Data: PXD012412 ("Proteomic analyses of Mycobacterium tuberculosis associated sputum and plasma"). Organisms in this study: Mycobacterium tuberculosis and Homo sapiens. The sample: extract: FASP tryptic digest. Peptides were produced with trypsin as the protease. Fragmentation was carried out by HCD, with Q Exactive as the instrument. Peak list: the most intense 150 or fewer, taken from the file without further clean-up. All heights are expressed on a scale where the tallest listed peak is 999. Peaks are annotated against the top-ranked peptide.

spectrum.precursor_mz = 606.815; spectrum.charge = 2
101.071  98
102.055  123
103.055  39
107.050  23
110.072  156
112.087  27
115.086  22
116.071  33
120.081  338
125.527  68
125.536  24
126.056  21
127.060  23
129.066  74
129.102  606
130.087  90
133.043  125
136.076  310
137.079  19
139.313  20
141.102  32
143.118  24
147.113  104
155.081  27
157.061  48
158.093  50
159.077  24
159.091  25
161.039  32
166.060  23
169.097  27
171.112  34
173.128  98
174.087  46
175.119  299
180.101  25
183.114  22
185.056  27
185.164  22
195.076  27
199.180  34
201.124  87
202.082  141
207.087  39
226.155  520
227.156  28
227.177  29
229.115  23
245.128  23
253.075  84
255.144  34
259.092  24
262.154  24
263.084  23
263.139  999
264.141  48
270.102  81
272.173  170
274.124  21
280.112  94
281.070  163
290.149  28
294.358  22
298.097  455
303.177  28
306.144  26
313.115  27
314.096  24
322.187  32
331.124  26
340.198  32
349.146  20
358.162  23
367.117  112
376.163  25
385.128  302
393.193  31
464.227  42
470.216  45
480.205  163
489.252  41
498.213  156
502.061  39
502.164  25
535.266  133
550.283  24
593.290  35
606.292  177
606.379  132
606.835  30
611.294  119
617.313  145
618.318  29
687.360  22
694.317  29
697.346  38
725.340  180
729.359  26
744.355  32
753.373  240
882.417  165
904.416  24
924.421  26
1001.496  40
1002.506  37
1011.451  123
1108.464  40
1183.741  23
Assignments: {"263.139": "y2", "298.097": "b2", "385.128": "b3", "498.213": "b4", "611.294": "b5", "725.340": "b6", "245.128": "y2-H2O", "367.117": "b3-H2O", "480.205": "b4-H2O", "593.290": "b5-H2O", "133.043": "a1", "270.102": "a2", "470.216": "a4", "697.346": "a6", "340.198": "int. NPK", "110.072": "imm H", "120.081": "imm F", "264.141": "y2 isotope"}
Best candidate: C[Carbamidomethyl]HSIINPKPF
Conf.: firm, 98%
Modifications: carbamidomethylation on C1
Backbone bonds with an ion: 6 of 9
From protein: Mucin-5B (MUC5B, Q9HC84)
Location: 635-644
Protein's organism: Homo sapiens
Neutral mass: 1211.615 Da
Stretches of unproven order: C1-H2, P7-K8, P9-F10